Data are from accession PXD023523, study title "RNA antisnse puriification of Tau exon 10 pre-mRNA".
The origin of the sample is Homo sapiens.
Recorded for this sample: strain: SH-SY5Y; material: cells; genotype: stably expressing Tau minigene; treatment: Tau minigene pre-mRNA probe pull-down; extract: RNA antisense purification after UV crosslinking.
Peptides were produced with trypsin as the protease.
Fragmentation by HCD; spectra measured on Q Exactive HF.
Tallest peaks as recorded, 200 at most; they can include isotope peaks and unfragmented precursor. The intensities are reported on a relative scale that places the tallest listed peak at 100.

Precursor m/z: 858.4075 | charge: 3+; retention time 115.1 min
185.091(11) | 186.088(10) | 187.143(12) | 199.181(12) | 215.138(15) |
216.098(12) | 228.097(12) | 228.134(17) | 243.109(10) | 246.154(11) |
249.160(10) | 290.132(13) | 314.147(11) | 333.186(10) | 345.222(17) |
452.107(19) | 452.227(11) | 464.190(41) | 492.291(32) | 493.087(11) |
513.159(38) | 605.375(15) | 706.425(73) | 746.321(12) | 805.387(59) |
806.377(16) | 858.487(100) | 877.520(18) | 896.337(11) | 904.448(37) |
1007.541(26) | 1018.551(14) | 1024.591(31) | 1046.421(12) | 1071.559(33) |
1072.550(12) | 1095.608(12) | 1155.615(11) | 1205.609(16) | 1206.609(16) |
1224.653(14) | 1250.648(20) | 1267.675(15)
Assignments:
y2	246.154
y3	345.222
y4	492.291
y5	605.375
y6	706.425
y7	877.520
y8	1024.591
y11	1267.675
b7	896.337
y11-NH3	1250.648
a2	290.132
int NAQ	314.147
int DPHN	464.190
Possible peptides:
1. MWDPHNDPNAQGDAFK(+43.01)TLFVAR - possible, 40%
2. other - possible, 60%
Neutral mass: 2572.201 Da